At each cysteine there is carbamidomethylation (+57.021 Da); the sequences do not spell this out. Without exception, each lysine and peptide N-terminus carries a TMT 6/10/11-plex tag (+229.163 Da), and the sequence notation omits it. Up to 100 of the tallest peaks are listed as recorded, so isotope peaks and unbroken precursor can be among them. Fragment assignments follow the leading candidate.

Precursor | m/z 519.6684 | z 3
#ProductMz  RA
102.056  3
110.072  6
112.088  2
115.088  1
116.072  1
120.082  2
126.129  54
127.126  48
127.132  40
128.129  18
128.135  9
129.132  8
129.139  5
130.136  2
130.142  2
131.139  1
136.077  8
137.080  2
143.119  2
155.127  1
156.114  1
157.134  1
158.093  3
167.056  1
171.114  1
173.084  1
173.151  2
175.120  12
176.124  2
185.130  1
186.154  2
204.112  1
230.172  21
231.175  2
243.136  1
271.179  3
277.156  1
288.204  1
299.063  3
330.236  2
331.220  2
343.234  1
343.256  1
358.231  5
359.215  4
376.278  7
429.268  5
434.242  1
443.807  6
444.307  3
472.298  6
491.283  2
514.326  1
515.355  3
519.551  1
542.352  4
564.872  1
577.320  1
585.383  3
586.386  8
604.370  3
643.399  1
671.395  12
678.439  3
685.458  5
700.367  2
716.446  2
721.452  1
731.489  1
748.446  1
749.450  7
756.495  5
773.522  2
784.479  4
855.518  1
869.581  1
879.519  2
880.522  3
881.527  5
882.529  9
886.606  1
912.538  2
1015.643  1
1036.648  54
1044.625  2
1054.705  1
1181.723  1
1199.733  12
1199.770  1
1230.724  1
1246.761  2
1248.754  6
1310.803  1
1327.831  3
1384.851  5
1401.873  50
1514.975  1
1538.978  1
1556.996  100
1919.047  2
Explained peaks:
  376.278 y1 +K
  773.522 y5
  886.606 y6 +L
  443.807 y6(2+)
  1015.643 y7 +E
  564.872 y8(2+) +L
  1199.770 y9 +A
  358.231 b1 +Q
  429.268 b2 +A
  542.352 b3 +L
  671.395 b4 +E
  784.479 b5 +L
  855.518 b6 +A
  912.538 b7 +G
  1181.723 b9 +LR
  515.355 y2-NH3
  685.458 y4-NH3
  343.234 y4-NH3(2+)
  756.495 y5-NH3
  869.581 y6-NH3
  330.236 a1
  643.399 a4
  1556.996 prec
  102.056 immonium E
  112.088 immonium R-NH3
  230.172 tag ion
  126.129 reporter
  127.126 reporter
  127.132 reporter
  128.129 reporter
  128.135 reporter
  129.132 reporter
  129.139 reporter
  130.136 reporter
  130.142 reporter
  131.139 reporter
  231.175 tag ion 13C
  444.307 y6(2+) 13C
Leading candidate: QALELAGLRK, probability 90%
Modified residues: only the fixed ones; Theoretical neutral mass: 1555.9816 Da; Bond coverage: 8 of 9; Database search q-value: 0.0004; Species: Cupriavidus necator; Observed mass: 1555.983 Da

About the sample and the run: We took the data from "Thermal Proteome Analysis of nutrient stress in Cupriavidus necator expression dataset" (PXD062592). This sample is of Cupriavidus necator H16 origin. The sample: strain: H16; material: cells. The proteins underwent trypsin digestion. The instrument was Q Exactive. Fragment m/z values are singly charged equivalents where a charge could be assigned, and as recorded otherwise.